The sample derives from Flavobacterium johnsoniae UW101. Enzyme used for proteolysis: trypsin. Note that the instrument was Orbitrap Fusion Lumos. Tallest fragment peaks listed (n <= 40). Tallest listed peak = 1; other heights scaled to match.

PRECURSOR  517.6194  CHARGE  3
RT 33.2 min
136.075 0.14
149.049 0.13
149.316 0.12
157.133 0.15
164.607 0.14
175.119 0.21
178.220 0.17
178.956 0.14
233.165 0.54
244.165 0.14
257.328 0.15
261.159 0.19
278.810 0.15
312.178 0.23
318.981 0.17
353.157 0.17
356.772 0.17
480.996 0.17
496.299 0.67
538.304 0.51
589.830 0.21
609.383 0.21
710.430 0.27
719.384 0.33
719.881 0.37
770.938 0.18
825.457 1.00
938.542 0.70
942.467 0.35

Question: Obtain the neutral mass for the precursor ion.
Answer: The neutral mass is 1549.836 Da, from (m/z − 1.00728) × 3.

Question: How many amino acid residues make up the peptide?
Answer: Peptide length = 13 residues.

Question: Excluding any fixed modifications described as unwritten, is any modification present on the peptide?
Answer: No, there is none to report.

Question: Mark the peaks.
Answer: 175.12: y1, 312.18: y2, 496.30: y4, 609.38: y5, 710.43: y6, 825.46: y7, 938.54: y8, 538.30: y9++, 719.38: y12++, 261.16: b2, 942.47: b8, 233.17: a2, 353.16: NTH internal, 719.88: y12++ isotope

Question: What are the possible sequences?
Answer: {"LFNTHIDTLAIHR": "99%"}